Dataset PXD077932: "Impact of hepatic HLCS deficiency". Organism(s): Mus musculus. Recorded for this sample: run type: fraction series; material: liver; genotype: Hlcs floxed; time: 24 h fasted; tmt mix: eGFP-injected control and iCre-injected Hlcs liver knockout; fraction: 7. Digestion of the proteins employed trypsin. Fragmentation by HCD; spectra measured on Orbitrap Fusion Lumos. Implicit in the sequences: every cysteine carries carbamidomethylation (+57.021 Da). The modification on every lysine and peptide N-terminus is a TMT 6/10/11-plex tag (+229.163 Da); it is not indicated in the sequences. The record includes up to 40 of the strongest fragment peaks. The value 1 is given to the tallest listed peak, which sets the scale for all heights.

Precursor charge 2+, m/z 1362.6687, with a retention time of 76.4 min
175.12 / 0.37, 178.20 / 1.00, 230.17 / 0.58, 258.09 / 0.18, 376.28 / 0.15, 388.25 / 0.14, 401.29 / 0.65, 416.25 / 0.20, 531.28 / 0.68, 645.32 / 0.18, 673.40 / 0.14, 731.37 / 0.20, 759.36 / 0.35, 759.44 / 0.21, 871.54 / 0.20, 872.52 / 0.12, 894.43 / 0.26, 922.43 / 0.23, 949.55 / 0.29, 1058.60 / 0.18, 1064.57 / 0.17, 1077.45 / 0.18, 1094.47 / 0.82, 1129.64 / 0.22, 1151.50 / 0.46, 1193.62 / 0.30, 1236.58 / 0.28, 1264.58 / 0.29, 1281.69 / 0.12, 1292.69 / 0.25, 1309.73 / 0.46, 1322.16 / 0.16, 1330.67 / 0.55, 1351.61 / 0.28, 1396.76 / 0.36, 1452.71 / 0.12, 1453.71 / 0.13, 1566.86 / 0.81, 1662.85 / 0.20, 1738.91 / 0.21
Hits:
- WDNNYGDGISPM[Oxidation]AWIGSVDILR | secure
Modifications: oxidation on M12
Calculated monoisotopic mass: 2723.3216 Da
Precursor mass error: +0.4 ppm
Intensity explained: 73%
Cleavages seen: 15 of 21
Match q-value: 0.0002
From protein: Protein-glutamine gamma-glutamyltransferase 2 (Tgm2, P21981)
Taxon: Mus musculus
Order not fixed by the main ion series: G6-D7, P11-M12, G16-D19
Fragment matches:
175.12 / 0.37 y1, 178.20 / 1.00 none, 230.17 / 0.58 intact tag, 258.09 / 0.18 none, 376.28 / 0.15 none, 388.25 / 0.14 a1, 401.29 / 0.65 y3, 416.25 / 0.20 b1, 531.28 / 0.68 b2, 645.32 / 0.18 b3, 673.40 / 0.14 none, 731.37 / 0.20 a4, 759.36 / 0.35 b4, 759.44 / 0.21 y7, 871.54 / 0.20 none, 872.52 / 0.12 y8, 894.43 / 0.26 a5, 922.43 / 0.23 b5, 949.55 / 0.29 none, 1058.60 / 0.18 y9, 1064.57 / 0.17 none, 1077.45 / 0.18 b7-NH3, 1094.47 / 0.82 b7, 1129.64 / 0.22 y10, 1151.50 / 0.46 b8, 1193.62 / 0.30 none, 1236.58 / 0.28 a9, 1264.58 / 0.29 b9, 1281.69 / 0.12 none, 1292.69 / 0.25 none, 1309.73 / 0.46 y12-CH4SO, 1322.16 / 0.16 none, 1330.67 / 0.55 parent-CH4SO 2+, 1351.61 / 0.28 b10, 1396.76 / 0.36 y13-CH4SO, 1452.71 / 0.12 none, 1453.71 / 0.13 none, 1566.86 / 0.81 y15-CH4SO, 1662.85 / 0.20 none, 1738.91 / 0.21 y17-CH4SO